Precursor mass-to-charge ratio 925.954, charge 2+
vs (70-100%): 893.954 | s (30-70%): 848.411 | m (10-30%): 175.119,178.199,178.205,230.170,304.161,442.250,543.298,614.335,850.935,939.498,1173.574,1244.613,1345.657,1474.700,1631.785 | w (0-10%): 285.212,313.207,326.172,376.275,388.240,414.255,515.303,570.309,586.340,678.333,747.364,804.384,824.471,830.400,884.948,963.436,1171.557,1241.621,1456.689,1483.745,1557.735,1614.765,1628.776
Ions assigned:
175.119	y1 +R
304.161	y2 +E
747.364	y6
848.411	y7 +T
963.436	y8 +D
1173.574	y10 +PI
1244.613	y11 +A
1345.657	y12 +T
1474.700	y13 +E
678.333	b4
830.400	y7-H2O
1456.689	y13-H2O
442.250	b2-CH4SO
543.298	b3-CH4SO
614.335	b4-CH4SO
824.471	b6-CH4SO
939.498	b7-CH4SO
1241.621	b10-CH4SO
1483.745	b12-CH4SO
893.954	parent-CH4SO^2+
326.172	internal-PID
230.170	whole tag
Top hit: [+229.1629]-M[+15.9949]ETAPIDTSNIEER (high, 99%)
Modified residues: a TMT 6/10/11-plex tag on the N-terminus and oxidation on M1
Chemical formula: C73[13C]4H128N19[15N]O30S
Share of listed intensity explained: 73%
Species: Mus musculus
Residues the ladder does not order: P5-I6, S9-E12

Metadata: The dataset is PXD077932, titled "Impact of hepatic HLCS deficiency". Sample organism: Mus musculus. Proteins were cut into peptides with trypsin. MS2 spectra: HCD, acquired on Orbitrap Fusion Lumos.